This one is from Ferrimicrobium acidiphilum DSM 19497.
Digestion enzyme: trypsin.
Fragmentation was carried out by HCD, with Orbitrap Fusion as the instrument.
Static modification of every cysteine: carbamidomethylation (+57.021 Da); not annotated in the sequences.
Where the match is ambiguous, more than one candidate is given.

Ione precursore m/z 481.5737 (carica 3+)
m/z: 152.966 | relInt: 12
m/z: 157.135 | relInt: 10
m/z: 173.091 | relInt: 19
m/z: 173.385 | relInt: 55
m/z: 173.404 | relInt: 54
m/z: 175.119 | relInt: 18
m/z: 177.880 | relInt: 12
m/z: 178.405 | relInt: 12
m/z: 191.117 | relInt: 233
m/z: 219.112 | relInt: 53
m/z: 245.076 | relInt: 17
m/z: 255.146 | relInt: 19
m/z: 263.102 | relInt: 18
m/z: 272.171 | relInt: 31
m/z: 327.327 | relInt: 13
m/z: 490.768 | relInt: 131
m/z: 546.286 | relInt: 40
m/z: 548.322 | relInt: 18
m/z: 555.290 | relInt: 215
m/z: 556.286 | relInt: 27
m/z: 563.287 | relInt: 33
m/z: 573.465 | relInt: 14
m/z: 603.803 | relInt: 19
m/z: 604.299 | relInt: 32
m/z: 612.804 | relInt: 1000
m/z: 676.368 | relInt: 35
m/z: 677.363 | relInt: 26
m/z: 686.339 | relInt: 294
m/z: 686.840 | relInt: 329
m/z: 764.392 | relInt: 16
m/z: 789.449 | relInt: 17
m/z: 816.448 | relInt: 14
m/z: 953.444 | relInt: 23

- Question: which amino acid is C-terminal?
  It is arginine (R).

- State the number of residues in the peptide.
  A total of 11 residues.

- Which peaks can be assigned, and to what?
  y1 175.119
y2 272.171
y4 548.322
y5 677.363
y7^2 490.768
y8^2 555.290
y9^2 612.804
y10^2 686.339
b2 219.112
y2-NH3 255.146
y8-H2O^2 546.286
y9-H2O^2 603.803
a2 191.117
internal DE 245.076
internal FD 263.102
y10^2 isotope 686.840

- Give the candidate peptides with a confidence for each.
  1. AFDEFRELYPR (secure, 99%)

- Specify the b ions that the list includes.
  b2.